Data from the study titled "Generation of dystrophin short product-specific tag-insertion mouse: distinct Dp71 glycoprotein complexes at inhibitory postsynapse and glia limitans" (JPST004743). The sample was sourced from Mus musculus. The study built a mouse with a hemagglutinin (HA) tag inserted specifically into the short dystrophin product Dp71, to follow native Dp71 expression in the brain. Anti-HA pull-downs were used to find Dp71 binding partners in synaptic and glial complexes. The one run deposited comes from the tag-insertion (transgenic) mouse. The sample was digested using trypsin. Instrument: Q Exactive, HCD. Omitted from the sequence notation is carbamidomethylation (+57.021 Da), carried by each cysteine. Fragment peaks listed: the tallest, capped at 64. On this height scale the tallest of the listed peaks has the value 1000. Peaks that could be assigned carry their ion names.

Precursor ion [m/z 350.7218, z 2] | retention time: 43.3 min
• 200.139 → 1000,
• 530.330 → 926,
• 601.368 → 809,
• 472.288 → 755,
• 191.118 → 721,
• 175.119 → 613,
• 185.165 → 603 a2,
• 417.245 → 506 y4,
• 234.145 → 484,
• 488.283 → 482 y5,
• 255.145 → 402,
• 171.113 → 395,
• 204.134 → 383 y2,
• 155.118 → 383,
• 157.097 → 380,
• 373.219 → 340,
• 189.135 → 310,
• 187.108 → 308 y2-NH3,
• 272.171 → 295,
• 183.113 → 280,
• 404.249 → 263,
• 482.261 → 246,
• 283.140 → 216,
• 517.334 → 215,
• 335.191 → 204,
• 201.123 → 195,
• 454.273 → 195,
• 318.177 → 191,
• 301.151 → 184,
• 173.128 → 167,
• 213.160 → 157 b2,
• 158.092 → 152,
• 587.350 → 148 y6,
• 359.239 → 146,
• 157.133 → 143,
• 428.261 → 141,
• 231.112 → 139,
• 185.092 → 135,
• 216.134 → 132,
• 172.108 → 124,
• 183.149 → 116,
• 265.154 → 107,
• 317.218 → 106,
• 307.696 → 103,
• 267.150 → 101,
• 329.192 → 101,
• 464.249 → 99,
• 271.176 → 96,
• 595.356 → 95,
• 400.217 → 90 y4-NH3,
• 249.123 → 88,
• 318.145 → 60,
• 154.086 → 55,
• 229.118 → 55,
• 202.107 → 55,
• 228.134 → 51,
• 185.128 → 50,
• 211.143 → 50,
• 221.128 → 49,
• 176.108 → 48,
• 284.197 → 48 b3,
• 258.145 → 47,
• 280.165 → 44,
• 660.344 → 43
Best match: LVAK(fo)GGK
Est. probability: 0.85
Modified residues: formylation on K4
Source protein: Large ribosomal subunit protein eL22 (Rpl22, P67984)
Protein's organism: Mus musculus
Order not fixed by the main ion series: K4-G5, G6-K7